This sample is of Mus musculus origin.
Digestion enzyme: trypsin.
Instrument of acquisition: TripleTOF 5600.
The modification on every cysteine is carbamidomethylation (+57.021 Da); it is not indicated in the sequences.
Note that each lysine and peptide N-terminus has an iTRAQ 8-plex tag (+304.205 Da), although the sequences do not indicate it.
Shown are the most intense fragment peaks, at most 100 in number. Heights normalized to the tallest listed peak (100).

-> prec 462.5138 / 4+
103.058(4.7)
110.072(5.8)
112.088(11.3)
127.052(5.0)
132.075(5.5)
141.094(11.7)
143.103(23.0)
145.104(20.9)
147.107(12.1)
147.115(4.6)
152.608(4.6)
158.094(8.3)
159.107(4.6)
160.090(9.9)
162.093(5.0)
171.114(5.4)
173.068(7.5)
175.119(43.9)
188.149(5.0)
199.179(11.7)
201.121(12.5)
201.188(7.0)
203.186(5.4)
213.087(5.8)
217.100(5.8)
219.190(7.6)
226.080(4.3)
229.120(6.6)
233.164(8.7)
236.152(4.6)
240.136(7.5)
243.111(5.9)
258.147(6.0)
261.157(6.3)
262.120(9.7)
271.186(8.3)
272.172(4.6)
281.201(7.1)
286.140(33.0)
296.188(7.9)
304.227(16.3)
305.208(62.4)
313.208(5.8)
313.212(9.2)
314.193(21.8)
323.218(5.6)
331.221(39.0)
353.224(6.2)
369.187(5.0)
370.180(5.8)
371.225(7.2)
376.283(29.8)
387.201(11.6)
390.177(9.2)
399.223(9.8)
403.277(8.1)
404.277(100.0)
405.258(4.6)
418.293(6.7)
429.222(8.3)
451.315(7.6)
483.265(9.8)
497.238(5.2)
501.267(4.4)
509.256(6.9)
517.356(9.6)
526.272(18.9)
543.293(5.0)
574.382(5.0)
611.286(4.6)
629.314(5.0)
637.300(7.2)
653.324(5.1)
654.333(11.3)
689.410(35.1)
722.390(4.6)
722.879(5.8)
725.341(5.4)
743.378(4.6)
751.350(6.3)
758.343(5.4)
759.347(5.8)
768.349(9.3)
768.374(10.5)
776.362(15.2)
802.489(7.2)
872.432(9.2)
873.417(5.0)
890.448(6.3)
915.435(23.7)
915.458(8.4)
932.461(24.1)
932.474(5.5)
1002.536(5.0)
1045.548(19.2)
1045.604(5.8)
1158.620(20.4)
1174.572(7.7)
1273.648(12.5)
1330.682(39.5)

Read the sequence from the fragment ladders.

The 4+ precursor ion, m/z 462.5138, has neutral mass 1846.026 Da.

y series, reading in from the C-terminus, initial value water plus a proton (19.018):
y1 175.119: +156.101 = R
y2 331.221: +156.102 = R
y4 543.293: +212.072 = a mass that would fit D + P
y(n) 932.474: +389.181 = a gap, left open
y(n) 1045.548: +113.074 = L/I
y(n) 1158.620: +113.072 = L/I
y(n) 1273.648: +115.028 = D
y(n) 1330.682: +57.034 = G
From: last y ion; to: whole peptide (MH+); difference: 516.35 = a mass that would fit L/I + V, after taking off the terminal +304.21

b ions in order from the N-terminus, measured from a proton (1.007):
b1 404.277: +403.270 = V with the terminal +304.21
b2 517.356: +113.079 = L/I
b3 574.382: +57.026 = G
b4 689.410: +115.028 = D
b5 802.489: +113.079 = L/I

Sequence with mass gaps: VLGDLL(389.181 Da)(212.072 Da)RR. Any L could be I.

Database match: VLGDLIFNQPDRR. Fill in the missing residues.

The gap of 389.181 is FNQ, calculated 389.170.
The gap of 212.072 is PD, calculated 212.080.
The whole peptide comes to 1846.037 Da, against 1846.026 measured.

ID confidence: 99%
Fragment assignments:
112.09 → immonium R-NH3
158.09 → y1-NH3
171.11 → int(LG)
175.12 → y1
213.09 → int(PD)
233.16 → int(IF-CO)
261.16 → int(IF)
286.14 → int(LGD)
305.21 → intact tag
313.21 → y2-H2O
314.19 → y2-NH3
331.22 → y2
369.19 → int(PDR)
376.28 → a1
390.18 → int(FNQ)
399.22 → int(LGDL)
404.28 → b1
429.22 → y3-NH3
517.36 → b2
526.27 → y4-NH3
543.29 → y4
574.38 → b3
654.33 → y5-NH3
689.41 → b4
722.39 → y12^2
768.37 → y6-NH3
802.49 → b5
915.44 → y7-NH3
932.47 → y7
1045.55 → y8
1158.62 → y9
1273.65 → y10
1330.68 → y11